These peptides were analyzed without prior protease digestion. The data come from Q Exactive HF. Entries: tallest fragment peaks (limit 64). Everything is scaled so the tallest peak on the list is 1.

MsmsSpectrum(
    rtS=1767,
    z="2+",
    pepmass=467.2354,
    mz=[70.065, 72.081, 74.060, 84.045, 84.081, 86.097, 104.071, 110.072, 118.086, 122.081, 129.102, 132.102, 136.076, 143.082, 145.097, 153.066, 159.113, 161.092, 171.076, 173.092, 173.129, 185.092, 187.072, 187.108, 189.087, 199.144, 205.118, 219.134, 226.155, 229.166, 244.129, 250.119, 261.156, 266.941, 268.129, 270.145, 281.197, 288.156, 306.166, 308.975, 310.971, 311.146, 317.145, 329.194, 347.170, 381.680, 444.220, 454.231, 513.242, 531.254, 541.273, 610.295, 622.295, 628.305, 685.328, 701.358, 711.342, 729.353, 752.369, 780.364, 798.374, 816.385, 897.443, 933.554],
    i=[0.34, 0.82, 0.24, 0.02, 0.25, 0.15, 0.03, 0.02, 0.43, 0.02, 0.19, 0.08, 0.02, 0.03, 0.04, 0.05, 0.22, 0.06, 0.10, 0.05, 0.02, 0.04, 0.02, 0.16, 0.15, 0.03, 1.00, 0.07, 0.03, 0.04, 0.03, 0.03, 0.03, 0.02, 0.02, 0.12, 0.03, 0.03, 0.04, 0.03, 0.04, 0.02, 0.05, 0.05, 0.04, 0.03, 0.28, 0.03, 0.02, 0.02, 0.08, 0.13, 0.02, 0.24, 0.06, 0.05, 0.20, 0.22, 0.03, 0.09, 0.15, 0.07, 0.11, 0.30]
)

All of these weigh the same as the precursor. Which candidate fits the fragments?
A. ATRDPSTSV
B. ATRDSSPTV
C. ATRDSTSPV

ATRDPSTSV, option A.

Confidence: 0.99
Fragment matches: imm. P (70.065) | imm. V (72.081) | imm. T (74.060) | y1 (118.086) | a2 (145.097) | ST-CO internal (161.092) | ST-H2O internal (171.076) | b2 (173.092) | PS internal (185.092) | y2-H2O (187.108) | ST internal (189.087) | y2 (205.118) | y3-H2O (288.156) | y3 (306.166) | b3 (329.194) | b4 (444.220) | b5 (541.273) | b6-H2O (610.295) | b6 (628.305) | a7 (701.358) | b7-H2O (711.342) | b7 (729.353) | b8-H2O (798.374) | b8 (816.385)